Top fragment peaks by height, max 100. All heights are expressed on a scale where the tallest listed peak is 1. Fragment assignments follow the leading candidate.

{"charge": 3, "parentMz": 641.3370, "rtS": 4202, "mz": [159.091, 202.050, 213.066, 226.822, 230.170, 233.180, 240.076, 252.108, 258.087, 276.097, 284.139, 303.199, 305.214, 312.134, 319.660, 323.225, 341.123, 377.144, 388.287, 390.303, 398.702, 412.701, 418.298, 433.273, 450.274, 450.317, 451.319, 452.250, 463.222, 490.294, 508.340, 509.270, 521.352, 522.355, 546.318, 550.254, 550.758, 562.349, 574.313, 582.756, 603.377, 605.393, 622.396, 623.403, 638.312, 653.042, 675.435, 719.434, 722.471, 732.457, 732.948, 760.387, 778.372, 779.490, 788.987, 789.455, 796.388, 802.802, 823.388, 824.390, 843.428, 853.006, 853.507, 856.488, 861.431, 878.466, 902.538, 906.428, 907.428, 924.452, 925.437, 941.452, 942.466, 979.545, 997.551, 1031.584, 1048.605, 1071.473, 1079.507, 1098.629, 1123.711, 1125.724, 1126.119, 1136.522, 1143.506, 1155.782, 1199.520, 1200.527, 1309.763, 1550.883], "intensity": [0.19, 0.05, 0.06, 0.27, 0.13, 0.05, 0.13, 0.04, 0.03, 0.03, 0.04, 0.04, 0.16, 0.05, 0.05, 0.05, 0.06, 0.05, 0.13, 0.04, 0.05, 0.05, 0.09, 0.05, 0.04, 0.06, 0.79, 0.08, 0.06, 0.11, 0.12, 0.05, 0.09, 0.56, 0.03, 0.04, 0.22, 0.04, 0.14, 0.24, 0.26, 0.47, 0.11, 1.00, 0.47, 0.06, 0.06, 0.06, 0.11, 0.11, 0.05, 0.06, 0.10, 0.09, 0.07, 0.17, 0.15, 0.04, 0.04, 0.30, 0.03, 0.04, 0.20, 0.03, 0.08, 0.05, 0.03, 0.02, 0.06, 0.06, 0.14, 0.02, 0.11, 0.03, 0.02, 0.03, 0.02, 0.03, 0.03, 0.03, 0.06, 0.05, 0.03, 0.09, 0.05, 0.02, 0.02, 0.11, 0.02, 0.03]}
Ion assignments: {"imm(W)": 159.091, "W(+31.99)G internal": 276.097, "y3-H2O++": 303.199, "cleaved tag": 305.214, "TW(+31.99)G internal": 377.144, "y1": 451.319, "b1": 452.250, "b2": 509.270, "y2": 522.355, "b3-CH4SO": 574.313, "y3-H2O": 605.393, "y3": 623.403, "b3": 638.312, "y4": 722.471, "b4-CH4SO": 760.387, "y5": 779.490, "b4": 824.390, "b5-H2O": 907.428, "b5": 925.437, "y6-H2O": 979.545, "y6": 997.551, "b6-CH4SO": 1079.507, "b7-CH4SO": 1136.522, "b6": 1143.506, "b7": 1200.527}
Matches:
#1 (+304.21)-M(+15.99)GEWTW(+31.99)GVTAK(+304.21) - 90%
Theoretical neutral mass: 1920.9901 Da
Precursor mass error: -0.5 ppm
Explained intensity: 52%
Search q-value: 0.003
From protein: Major outer membrane protein (Bd0427, Q6MQN4)
Protein positions: 125-135
Species: Bdellovibrio bacteriovorus
Order not shown by the fragments: none

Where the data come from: Protein cleavage by trypsin. MS used: Orbitrap Fusion Lumos.